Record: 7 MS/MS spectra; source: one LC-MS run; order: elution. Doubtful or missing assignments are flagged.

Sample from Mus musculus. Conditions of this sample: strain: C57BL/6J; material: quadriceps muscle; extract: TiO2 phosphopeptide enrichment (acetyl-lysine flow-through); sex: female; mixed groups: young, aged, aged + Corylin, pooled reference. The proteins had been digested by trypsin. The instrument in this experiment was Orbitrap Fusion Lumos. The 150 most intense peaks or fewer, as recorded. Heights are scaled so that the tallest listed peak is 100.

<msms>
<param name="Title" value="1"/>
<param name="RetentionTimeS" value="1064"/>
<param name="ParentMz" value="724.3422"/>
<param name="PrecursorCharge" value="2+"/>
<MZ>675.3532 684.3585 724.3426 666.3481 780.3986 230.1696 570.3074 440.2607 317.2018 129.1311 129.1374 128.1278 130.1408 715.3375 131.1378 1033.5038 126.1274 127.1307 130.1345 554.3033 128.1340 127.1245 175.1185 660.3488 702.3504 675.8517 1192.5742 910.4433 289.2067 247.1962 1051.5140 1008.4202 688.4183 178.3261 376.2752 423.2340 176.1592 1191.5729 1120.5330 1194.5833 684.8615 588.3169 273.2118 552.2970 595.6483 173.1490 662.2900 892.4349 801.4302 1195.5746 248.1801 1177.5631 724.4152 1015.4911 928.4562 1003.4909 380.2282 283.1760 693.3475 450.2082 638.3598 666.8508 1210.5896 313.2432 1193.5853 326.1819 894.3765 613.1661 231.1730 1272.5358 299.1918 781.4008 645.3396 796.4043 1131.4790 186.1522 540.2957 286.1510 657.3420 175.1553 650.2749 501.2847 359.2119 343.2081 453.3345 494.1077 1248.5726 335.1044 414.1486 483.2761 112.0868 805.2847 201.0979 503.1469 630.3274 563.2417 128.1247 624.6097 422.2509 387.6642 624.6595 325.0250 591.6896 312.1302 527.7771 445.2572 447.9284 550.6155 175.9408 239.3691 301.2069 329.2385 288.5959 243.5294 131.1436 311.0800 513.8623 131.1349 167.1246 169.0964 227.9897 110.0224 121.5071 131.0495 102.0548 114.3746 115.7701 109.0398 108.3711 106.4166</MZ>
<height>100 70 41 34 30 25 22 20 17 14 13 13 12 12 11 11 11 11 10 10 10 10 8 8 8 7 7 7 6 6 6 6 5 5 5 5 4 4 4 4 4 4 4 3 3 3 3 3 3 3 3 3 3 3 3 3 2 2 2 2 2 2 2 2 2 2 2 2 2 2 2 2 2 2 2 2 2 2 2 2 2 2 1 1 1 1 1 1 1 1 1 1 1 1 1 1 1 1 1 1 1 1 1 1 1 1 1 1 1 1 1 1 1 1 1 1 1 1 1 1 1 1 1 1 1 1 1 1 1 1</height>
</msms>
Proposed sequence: (+229.16)-SPSS(+79.97)PENPPAR, firm
Modified residues: a TMT 6/10/11-plex tag on the N-terminus and phosphorylation on S4; Calculated monoisotopic mass: 1446.6707 Da; Precursor error: -0.6 ppm; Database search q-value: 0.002; From protein: Ankyrin repeat and SOCS box protein 2 (Asb2, Q8K0L0)
Fragment annotation: 175.1185 y1 +R, 343.2081 y3 +PA, 440.2607 y4 +P, 554.3033 y5 +N, 780.3986 y7 +PE, 1131.4790 y10 +PSS(+79.97), 317.2018 b1 +(+229.16)-S, 501.2847 b3 +PS, 894.3765 b6 +S(+79.97)PE, 1008.4202 b7 +N, 326.1819 y3-NH3, 422.2509 y4-H2O, 423.2340 y4-NH3, 1033.5038 y10-H3PO4, 483.2761 b3-H2O, 570.3074 b4-H3PO4, 650.2749 b4-H2O, 796.4043 b6-H3PO4, 910.4433 b7-H3PO4, 289.2067 a1, 675.3532 prec-H3PO4 2+, 715.3375 prec-H2O 2+, 724.3426 prec 2+, 169.0964 int(PA), 102.0548 immonium E, 112.0868 immonium R-NH3, 230.1696 tag ion, 126.1274 reporter ion, 127.1245 reporter ion, 127.1307 reporter ion, 128.1247 reporter ion, 128.1278 reporter ion, 128.1340 reporter ion, 129.1311 reporter ion, 129.1374 reporter ion, 130.1345 reporter ion, 130.1408 reporter ion, 131.1349 reporter ion, 131.1378 reporter ion, 131.1436 reporter ion, 231.1730 tag ion M+1, 675.8517 prec-H3PO4 2+ M+1, 781.4008 y7 M+1

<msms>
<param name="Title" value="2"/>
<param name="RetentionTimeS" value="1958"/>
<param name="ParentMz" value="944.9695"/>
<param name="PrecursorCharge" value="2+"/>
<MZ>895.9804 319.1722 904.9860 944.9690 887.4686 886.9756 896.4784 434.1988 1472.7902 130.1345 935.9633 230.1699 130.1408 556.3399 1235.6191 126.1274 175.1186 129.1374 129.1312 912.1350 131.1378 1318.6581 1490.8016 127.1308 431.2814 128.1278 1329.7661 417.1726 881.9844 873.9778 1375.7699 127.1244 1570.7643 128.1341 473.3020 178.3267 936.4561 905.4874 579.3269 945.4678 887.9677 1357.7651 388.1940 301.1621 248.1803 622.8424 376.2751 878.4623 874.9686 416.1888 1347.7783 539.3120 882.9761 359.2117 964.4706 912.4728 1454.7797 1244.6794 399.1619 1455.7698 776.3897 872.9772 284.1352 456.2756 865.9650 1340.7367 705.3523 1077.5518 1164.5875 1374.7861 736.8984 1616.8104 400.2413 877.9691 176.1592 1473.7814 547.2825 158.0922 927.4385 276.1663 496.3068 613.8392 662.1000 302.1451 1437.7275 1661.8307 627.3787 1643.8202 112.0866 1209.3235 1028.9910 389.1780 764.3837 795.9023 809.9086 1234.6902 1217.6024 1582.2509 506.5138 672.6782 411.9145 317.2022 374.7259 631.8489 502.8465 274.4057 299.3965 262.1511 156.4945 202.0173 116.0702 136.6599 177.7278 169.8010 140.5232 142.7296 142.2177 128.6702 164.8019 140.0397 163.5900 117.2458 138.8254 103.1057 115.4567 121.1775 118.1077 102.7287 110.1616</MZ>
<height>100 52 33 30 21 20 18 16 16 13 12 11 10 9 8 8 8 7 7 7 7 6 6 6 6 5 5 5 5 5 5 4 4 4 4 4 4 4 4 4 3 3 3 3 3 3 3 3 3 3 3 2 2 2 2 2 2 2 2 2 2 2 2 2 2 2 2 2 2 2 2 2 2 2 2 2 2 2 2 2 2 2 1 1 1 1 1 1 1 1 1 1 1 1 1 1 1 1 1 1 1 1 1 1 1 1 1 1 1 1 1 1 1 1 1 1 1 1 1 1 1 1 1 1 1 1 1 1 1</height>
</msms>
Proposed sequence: (+229.16)-SRT(+79.97)ASLTSAASIDGSR, firm
Modified residues: a TMT 6/10/11-plex tag on the N-terminus and phosphorylation on T3; Calculated monoisotopic mass: 1887.9254 Da; Precursor error: -0.5 ppm; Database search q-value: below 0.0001; From protein: Protein NDRG2 (Ndrg2, Q9QYG0)
Fragment annotation: 175.1186 y1 +R, 262.1511 y2 +S, 319.1722 y3 +G, 434.1988 y4 +D, 547.2825 y5 +I, 705.3523 y7 +AS, 776.3897 y8 +A, 964.4706 y10 +TS, 1077.5518 y11 +L, 1164.5875 y12 +S, 1235.6191 y13 +A, 317.2022 b1 +(+229.16)-S, 473.3020 b2 +R, 1570.7643 b13, 158.0922 y1-NH3, 301.1621 y3-H2O, 302.1451 y3-NH3, 416.1888 y4-H2O, 417.1726 y4-NH3, 1217.6024 y13-H2O, 1318.6581 y14-H3PO4, 456.2756 b2-NH3, 556.3399 b3-H3PO4, 627.3787 b4-H3PO4, 579.3269 b10-H3PO4 2+, 1244.6794 b11-H3PO4, 622.8424 b11-H3PO4 2+, 1357.7651 b12-H3PO4, 1437.7275 b12-H2O, 1472.7902 b13-H3PO4, 736.8984 b13-H3PO4 2+, 895.9804 prec-H3PO4 2+, 935.9633 prec-H2O 2+, 944.9690 prec 2+, 112.0866 immonium R-NH3, 230.1699 tag ion, 126.1274 reporter ion, 127.1244 reporter ion, 127.1308 reporter ion, 128.1278 reporter ion, 128.1341 reporter ion, 129.1312 reporter ion, 129.1374 reporter ion, 130.1345 reporter ion, 130.1408 reporter ion, 131.1378 reporter ion, 896.4784 prec-H3PO4 2+ M+1, 945.4678 prec 2+ M+1, 1473.7814 b13-H3PO4 M+1

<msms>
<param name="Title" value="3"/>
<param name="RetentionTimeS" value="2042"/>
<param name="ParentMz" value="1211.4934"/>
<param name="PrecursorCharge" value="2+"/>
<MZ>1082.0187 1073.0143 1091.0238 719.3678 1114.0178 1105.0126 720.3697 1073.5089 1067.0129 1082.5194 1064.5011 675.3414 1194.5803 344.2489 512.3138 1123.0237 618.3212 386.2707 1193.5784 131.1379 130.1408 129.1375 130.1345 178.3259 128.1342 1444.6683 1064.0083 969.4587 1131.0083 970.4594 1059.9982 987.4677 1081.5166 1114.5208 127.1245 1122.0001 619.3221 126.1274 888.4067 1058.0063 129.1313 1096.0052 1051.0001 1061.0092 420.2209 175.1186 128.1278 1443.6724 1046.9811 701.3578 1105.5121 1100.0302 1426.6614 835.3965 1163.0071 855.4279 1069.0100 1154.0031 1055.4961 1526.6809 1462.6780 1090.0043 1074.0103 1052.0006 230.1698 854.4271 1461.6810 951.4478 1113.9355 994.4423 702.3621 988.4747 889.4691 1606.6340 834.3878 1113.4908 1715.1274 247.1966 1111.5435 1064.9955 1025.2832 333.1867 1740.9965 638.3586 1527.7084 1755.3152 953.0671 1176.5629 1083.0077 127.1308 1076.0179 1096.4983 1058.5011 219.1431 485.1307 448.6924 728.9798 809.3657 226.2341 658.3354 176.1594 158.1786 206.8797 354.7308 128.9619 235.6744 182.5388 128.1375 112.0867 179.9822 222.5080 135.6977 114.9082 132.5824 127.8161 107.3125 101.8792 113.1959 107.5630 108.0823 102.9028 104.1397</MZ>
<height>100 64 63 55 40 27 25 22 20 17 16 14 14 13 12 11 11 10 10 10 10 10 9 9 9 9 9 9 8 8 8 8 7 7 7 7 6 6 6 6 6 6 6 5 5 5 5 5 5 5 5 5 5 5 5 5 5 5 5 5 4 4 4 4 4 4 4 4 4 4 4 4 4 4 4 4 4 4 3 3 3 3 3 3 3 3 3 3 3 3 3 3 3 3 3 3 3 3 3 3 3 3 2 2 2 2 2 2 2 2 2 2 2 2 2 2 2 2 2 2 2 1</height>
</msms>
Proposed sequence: (+229.16)-RGS(+79.97)GSSEDM(+15.99)Y(+79.97)LDTPTSASR, tentative; alternatively (+229.16)-RGSGSS(+79.97)EDM(+15.99)Y(+79.97)LDTPTSASR, speculative; alternatively (+229.16)-RGSGS(+79.97)SEDM(+15.99)Y(+79.97)LDTPTSASR, speculative
From protein: Protein phosphatase 1 regulatory subunit 3A (Ppp1r3a, Q99MR9)
Fragment annotation (top candidate): 175.1186 y1 +R, 333.1867 y3 +AS, 420.2209 y4 +S, 618.3212 y6 +PT, 719.3678 y7 +T, 834.3878 y8 +D, 386.2707 b1 +(+229.16)-R, 701.3578 y7-H2O, 512.3138 b3-H3PO4, 987.4677 b8-H3PO4, 112.0867 immonium R-NH3, 230.1698 tag ion, 126.1274 reporter ion, 127.1245 reporter ion, 127.1308 reporter ion, 128.1278 reporter ion, 128.1342 reporter ion, 128.1375 reporter ion, 129.1313 reporter ion, 129.1375 reporter ion, 130.1345 reporter ion, 130.1408 reporter ion, 131.1379 reporter ion, 619.3221 y6 M+1, 702.3621 y7-H2O M+1, 720.3697 y7 M+1, 988.4747 b8-H3PO4 M+1

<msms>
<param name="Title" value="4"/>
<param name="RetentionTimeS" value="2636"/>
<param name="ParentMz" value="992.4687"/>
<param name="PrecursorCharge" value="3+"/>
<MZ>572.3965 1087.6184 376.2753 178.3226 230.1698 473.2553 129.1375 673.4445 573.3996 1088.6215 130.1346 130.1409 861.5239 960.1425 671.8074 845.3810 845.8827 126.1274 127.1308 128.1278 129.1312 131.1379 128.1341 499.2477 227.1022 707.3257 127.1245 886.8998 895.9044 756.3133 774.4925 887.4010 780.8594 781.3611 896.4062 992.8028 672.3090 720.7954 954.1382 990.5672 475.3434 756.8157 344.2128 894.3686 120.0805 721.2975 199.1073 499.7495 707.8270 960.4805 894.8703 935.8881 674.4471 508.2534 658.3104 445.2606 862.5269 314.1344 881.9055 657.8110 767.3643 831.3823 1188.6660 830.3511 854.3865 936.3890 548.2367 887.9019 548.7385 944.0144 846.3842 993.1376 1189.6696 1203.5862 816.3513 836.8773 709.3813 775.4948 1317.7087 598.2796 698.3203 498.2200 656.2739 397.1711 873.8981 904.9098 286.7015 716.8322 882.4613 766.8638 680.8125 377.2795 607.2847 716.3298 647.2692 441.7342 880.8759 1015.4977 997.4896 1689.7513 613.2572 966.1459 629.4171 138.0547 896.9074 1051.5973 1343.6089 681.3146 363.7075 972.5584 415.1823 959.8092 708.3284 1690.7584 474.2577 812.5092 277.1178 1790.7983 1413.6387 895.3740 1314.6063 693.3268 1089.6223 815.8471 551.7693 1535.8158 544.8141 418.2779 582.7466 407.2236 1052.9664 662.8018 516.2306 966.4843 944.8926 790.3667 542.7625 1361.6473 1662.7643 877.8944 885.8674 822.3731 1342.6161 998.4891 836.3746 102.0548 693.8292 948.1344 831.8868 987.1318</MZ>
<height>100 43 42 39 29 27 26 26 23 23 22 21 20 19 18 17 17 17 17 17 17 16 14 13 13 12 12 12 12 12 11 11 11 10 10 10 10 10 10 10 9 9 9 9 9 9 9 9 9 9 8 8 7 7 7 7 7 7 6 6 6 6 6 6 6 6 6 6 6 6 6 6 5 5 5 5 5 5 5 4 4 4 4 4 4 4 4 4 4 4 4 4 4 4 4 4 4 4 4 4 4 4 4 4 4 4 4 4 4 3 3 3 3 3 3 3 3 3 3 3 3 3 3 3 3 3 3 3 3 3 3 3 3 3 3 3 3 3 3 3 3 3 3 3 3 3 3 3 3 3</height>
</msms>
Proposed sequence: (+229.16)-NEPRSS(+79.97)DSEEAFETPESTTPVK(+229.16), good; alternatively (+229.16)-NEPRS(+79.97)SDSEEAFETPESTTPVK(+229.16), speculative
Modified residues: a TMT 6/10/11-plex tag on the N-terminus, phosphorylation on S6 and a TMT 6/10/11-plex tag on K22; Calculated monoisotopic mass: 2974.3851 Da; Precursor error: -0.3 ppm; From protein: Transforming acidic coiled-coil-containing protein 2 (Tacc2, Q9JJG0)
Fragment annotation (top candidate): 376.2753 y1 +K(+229.16), 475.3434 y2 +V, 572.3965 y3 +P, 286.7015 y3 2+, 673.4445 y4 +T, 774.4925 y5 +T, 861.5239 y6 +S, 990.5672 y7 +E, 1087.6184 y8 +P, 1188.6660 y9 +T, 1317.7087 y10 +E, 1535.8158 y12 +AF, 344.2128 b1 +(+229.16)-N, 473.2553 b2 +E, 363.7075 b4 2+ +PR, 407.2236 b5 2+ +S, 548.2367 b7 2+ +S(+79.97)D, 656.2739 b9 2+ +SE, 720.7954 b10 2+ +E, 756.3133 b11 2+ +A, 894.3686 b13 2+ +FE, 944.8926 b14 2+ +T, 972.5584 y7-H2O, 709.3813 b4-NH3, 882.4613 b6-H3PO4, 441.7342 b6-H3PO4 2+, 997.4896 b7-H3PO4, 499.2477 b7-H3PO4 2+, 542.7625 b8-H3PO4 2+, 582.7466 b8-H2O 2+, 607.2847 b9-H3PO4 2+, 647.2692 b9-H2O 2+, 1342.6161 b10-H3PO4, 671.8074 b10-H3PO4 2+, 1413.6387 b11-H3PO4, 707.3257 b11-H3PO4 2+, 780.8594 b12-H3PO4 2+, 1689.7513 b13-H3PO4, 845.3810 b13-H3PO4 2+, 1790.7983 b14-H3PO4, 895.9044 b14-H3PO4 2+, 935.8881 b14-H2O 2+, 445.2606 a2, 959.8092 prec-H3PO4 3+, 199.1073 int(TP), 227.1022 int(EP), 277.1178 int(FE), 314.1344 int(PES), 415.1823 int(TPES), 516.2306 int(PESTT), 102.0548 immonium E, 120.0805 immonium F, 230.1698 tag ion, 126.1274 reporter ion, 127.1245 reporter ion, 127.1308 reporter ion, 128.1278 reporter ion, 128.1341 reporter ion, 129.1312 reporter ion, 129.1375 reporter ion, 130.1346 reporter ion, 130.1409 reporter ion, 131.1379 reporter ion, 377.2795 y1 M+1, 474.2577 b2 M+1, 499.7495 b7-H3PO4 2+ M+1, 548.7385 b7 2+ M+1, 573.3996 y3 M+1, 672.3090 b10-H3PO4 2+ M+1, 674.4471 y4 M+1, 707.8270 b11-H3PO4 2+ M+1, 708.3284 b11-H3PO4 2+ M+2, 721.2975 b10 2+ M+1, 756.8157 b11 2+ M+1, 775.4948 y5 M+1, 781.3611 b12-H3PO4 2+ M+1, 845.8827 b13-H3PO4 2+ M+1, 846.3842 b13-H3PO4 2+ M+2, 862.5269 y6 M+1, 894.8703 b13 2+ M+1, 895.3740 b13 2+ M+2, 896.4062 b14-H3PO4 2+ M+1, 896.9074 b14-H3PO4 2+ M+2, 936.3890 b14-H2O 2+ M+1, 998.4891 b7-H3PO4 M+1, 1088.6215 y8 M+1, 1089.6223 y8 M+2, 1189.6696 y9 M+1, 1343.6089 b10-H3PO4 M+1, 1690.7584 b13-H3PO4 M+1

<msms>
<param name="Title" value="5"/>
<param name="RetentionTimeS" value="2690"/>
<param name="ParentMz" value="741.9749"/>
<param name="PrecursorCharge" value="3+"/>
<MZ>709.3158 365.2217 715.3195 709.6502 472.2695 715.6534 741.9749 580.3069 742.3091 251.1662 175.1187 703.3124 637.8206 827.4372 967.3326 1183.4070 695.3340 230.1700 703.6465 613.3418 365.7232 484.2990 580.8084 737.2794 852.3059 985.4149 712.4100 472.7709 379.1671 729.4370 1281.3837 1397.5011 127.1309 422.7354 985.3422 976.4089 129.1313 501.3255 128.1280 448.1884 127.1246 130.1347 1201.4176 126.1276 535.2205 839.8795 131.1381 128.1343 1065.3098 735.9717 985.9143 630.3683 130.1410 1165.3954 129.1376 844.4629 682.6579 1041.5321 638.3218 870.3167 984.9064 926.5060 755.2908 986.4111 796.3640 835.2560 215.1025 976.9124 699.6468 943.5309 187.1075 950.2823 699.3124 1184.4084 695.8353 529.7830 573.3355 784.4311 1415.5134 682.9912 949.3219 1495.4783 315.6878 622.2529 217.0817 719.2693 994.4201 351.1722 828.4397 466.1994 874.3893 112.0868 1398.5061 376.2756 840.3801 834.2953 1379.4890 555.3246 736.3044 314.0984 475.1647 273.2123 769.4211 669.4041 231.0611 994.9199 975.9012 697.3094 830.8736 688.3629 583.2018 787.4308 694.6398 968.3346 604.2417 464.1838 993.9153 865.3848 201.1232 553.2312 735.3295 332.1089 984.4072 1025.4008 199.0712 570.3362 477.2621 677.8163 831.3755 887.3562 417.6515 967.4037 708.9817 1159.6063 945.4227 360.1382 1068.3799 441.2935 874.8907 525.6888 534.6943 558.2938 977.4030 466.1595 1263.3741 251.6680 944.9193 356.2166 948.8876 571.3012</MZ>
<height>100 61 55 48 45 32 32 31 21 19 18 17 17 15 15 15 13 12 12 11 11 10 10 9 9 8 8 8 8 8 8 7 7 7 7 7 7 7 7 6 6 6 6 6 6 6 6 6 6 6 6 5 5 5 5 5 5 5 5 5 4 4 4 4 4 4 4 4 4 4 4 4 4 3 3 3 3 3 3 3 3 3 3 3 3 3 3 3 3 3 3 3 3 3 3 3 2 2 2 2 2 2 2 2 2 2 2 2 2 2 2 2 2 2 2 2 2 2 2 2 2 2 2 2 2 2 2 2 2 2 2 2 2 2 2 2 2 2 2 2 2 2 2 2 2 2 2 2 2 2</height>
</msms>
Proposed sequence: (+229.16)-C(+45.99)SSS(+79.97)DDDTDVDVEGLRR, tentative; alternatively (+229.16)-C(+45.99)SS(+79.97)SDDDTDVDVEGLRR, tentative
From protein: Pre-B-cell leukemia transcription factor-interacting protein 1 (Pbxip1, Q3TVI8)
Fragment annotation (top candidate): 175.1187 y1 +R, 501.3255 y4 +GLR, 251.1662 y4 2+, 630.3683 y5 +E, 315.6878 y5 2+, 729.4370 y6 +V, 365.2217 y6 2+, 844.4629 y7 +D, 422.7354 y7 2+, 943.5309 y8 +V, 472.2695 y8 2+, 529.7830 y9 2+ +D, 1159.6063 y10 +T, 580.3069 y10 2+, 637.8206 y11 2+ +D, 695.3340 y12 2+ +D, 379.1671 b1 +(+229.16)-C(+45.99), 466.1994 b2 +S, 553.2312 b3 +S, 835.2560 b5 +S(+79.97)D, 950.2823 b6 +D, 1065.3098 b7 +D, 1281.3837 b9 +TD, 1495.4783 b11 +VD, 1025.4008 b16 2+, 484.2990 y4-NH3, 613.3418 y5-NH3, 712.4100 y6-NH3, 356.2166 y6-H2O 2+, 827.4372 y7-NH3, 926.5060 y8-NH3, 1041.5321 y9-NH3, 571.3012 y10-H2O 2+, 830.8736 y15-H3PO4 2+, 874.3893 y16-H3PO4 2+, 448.1884 b2-H2O, 535.2205 b3-H2O, 622.2529 b4-H3PO4, 737.2794 b5-H3PO4, 852.3059 b6-H3PO4, 967.3326 b7-H3PO4, 1068.3799 b8-H3PO4, 1183.4070 b9-H3PO4, 1263.3741 b9-H2O, 1397.5011 b11-H3PO4, 976.4089 b16-H3PO4 2+, 351.1722 a1, 709.3158 prec-H3PO4 3+, 735.9717 prec-H2O 3+, 741.9749 prec 3+, 187.1075 int(DV-CO), 199.0712 int(DT-H2O), 215.1025 int(DV), 217.0817 int(DT), 231.0611 int(DD), 314.0984 int(DDT-H2O), 332.1089 int(DDT), 112.0868 immonium R-NH3, 230.1700 tag ion, 126.1276 reporter ion, 127.1246 reporter ion, 127.1309 reporter ion, 128.1280 reporter ion, 128.1343 reporter ion, 129.1313 reporter ion, 129.1376 reporter ion, 130.1347 reporter ion, 130.1410 reporter ion, 131.1381 reporter ion, 251.6680 y4 2+ M+1, 365.7232 y6 2+ M+1, 472.7709 y8 2+ M+1, 580.8084 y10 2+ M+1, 638.3218 y11 2+ M+1, 695.8353 y12 2+ M+1, 709.6502 prec-H3PO4 3+ M+1, 736.3044 prec-H2O 3+ M+1, 742.3091 prec 3+ M+1, 828.4397 y7-NH3 M+1, 831.3755 y15-H3PO4 2+ M+1, 874.8907 y16-H3PO4 2+ M+1, 968.3346 b7-H3PO4 M+1, 976.9124 b16-H3PO4 2+ M+1, 1184.4084 b9-H3PO4 M+1, 1398.5061 b11-H3PO4 M+1

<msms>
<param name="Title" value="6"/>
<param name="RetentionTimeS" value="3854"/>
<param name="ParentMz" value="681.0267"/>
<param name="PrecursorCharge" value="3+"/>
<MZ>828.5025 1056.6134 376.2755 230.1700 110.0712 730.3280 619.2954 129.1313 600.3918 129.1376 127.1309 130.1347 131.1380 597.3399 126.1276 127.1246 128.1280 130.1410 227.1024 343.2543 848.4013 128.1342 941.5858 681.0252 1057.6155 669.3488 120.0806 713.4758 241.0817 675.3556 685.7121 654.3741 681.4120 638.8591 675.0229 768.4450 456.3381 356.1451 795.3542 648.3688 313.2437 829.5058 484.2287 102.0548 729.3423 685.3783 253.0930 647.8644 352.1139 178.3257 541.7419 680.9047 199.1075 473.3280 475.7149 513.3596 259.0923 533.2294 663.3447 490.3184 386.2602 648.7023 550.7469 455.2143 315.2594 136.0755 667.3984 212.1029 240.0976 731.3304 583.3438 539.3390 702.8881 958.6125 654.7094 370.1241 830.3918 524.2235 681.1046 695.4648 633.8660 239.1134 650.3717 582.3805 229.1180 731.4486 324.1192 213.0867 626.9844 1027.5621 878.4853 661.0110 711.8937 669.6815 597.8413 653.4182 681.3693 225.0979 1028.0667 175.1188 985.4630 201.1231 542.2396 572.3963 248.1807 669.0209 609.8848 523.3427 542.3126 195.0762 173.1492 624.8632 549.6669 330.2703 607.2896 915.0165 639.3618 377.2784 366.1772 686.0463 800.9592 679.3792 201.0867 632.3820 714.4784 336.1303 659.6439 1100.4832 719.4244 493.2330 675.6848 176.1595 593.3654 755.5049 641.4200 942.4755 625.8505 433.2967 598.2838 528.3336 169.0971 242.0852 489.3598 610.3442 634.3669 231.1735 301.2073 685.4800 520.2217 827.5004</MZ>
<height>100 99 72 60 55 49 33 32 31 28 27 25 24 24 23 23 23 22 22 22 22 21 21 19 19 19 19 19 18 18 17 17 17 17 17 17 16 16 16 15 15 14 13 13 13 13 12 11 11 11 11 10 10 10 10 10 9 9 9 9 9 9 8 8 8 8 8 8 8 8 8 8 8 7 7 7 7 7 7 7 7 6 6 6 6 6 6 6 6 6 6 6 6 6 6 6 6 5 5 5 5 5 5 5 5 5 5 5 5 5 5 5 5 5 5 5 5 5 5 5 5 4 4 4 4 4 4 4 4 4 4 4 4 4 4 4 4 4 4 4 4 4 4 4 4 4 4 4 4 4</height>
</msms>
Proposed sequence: (+229.16)-LLGSIDIDHTQY(+79.97)K(+229.16), tentative; alternatively (+229.16)-LLGSIDIDHT(+79.97)QYK(+229.16), speculative
Fragment annotation (top candidate): 376.2755 y1 +K(+229.16), 985.4630 y5, 550.7469 y6 2+ +D, 607.2896 y7 2+ +I, 343.2543 b1 +(+229.16)-L, 456.3381 b2 +L, 513.3596 b3 +G, 600.3918 b4 +S, 713.4758 b5 +I, 828.5025 b6 +D, 941.5858 b7 +I, 1056.6134 b8 +D, 597.3399 b9 2+ +H, 647.8644 b10 2+ +T, 711.8937 b11 2+ +Q, 484.2287 y5-H2O 2+, 541.7419 y6-H2O 2+, 598.2838 y7-H2O 2+, 582.3805 b4-H2O, 695.4648 b5-H2O, 638.8591 b10-H2O 2+, 702.8881 b11-H2O 2+, 315.2594 a1, 572.3963 a4, 685.4800 a5, 648.3688 prec-H3PO4 3+, 675.0229 prec-H2O 3+, 681.0252 prec 3+, 201.1231 int(SI), 225.0979 int(DH-CO), 229.1180 int(ID), 239.1134 int(HT), 253.0930 int(DH), 366.1772 int(IDH), 110.0712 immonium H, 136.0755 immonium Y, 230.1700 tag ion, 126.1276 reporter ion, 127.1246 reporter ion, 127.1309 reporter ion, 128.1280 reporter ion, 128.1342 reporter ion, 129.1313 reporter ion, 129.1376 reporter ion, 130.1347 reporter ion, 130.1410 reporter ion, 131.1380 reporter ion, 231.1735 tag ion M+1, 377.2784 y1 M+1, 542.2396 y6-H2O 2+ M+1, 597.8413 b9 2+ M+1, 639.3618 b10-H2O 2+ M+1, 648.7023 prec-H3PO4 3+ M+1, 675.3556 prec-H2O 3+ M+1, 675.6848 prec-H2O 3+ M+2, 714.4784 b5 M+1, 829.5058 b6 M+1, 1057.6155 b8 M+1

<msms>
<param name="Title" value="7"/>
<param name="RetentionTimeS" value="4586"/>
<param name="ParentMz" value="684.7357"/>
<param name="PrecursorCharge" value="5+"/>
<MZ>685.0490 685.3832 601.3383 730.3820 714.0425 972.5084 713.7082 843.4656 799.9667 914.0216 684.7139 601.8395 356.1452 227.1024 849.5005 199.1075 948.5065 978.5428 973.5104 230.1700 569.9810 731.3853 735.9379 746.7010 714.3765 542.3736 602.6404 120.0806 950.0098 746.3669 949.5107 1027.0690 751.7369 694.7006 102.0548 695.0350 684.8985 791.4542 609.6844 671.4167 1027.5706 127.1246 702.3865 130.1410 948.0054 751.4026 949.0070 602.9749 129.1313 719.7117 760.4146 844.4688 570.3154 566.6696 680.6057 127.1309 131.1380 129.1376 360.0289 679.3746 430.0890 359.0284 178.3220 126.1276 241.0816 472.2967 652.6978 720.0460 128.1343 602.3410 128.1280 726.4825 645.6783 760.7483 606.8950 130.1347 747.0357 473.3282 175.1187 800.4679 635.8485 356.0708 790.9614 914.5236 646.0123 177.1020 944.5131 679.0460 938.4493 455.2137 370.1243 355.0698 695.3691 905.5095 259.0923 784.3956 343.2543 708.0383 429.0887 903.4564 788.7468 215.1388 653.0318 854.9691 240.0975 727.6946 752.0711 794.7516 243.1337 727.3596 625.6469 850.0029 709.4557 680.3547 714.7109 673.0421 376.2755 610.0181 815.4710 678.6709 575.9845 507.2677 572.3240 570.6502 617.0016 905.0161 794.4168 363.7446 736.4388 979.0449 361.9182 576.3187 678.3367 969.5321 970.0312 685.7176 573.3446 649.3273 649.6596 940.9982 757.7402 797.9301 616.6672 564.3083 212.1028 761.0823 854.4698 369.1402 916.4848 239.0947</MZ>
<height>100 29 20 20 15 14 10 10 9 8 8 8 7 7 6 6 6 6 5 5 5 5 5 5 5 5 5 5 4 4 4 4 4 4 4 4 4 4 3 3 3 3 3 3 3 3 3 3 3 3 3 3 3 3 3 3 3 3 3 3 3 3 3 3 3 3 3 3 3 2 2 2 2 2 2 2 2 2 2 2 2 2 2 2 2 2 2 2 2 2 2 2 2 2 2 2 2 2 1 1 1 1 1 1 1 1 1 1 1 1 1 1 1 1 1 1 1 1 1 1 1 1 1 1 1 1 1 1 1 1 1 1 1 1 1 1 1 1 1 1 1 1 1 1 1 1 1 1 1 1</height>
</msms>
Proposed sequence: (+229.16)-LEEELELGFSAS(+79.97)PPSRS(+79.97)PPRFELSSLR, tentative; alternatively (+229.16)-LEEELELGFSAS(+79.97)PPSRSPPRFELS(+79.97)SLR, speculative; alternatively (+229.16)-LEEELELGFSAS(+79.97)PPSRSPPRFELSS(+79.97)LR, speculative; alternatively (+229.16)-LEEELELGFS(+79.97)ASPPSRS(+79.97)PPRFELSSLR, speculative
Fragment annotation (top candidate): 175.1187 y1 +R, 903.4564 y15 2+, 602.6404 y15 3+, 343.2543 b1 +(+229.16)-L, 472.2967 b2 +E, 601.3383 b3 +E, 730.3820 b4 +E, 843.4656 b5 +L, 972.5084 b6 +E, 635.8485 y11-H3PO4 2+, 854.4698 y15-H3PO4 2+, 573.3446 a3, 702.3865 a4, 815.4710 a5, 944.5131 a6, 102.0548 immonium E, 120.0806 immonium F, 230.1700 tag ion, 126.1276 reporter ion, 127.1246 reporter ion, 127.1309 reporter ion, 128.1280 reporter ion, 128.1343 reporter ion, 129.1313 reporter ion, 129.1376 reporter ion, 130.1347 reporter ion, 130.1410 reporter ion, 131.1380 reporter ion, 602.3410 b3 M+1, 602.9749 y15 3+ M+1, 731.3853 b4 M+1, 844.4688 b5 M+1, 854.9691 y15-H3PO4 2+ M+1, 973.5104 b6 M+1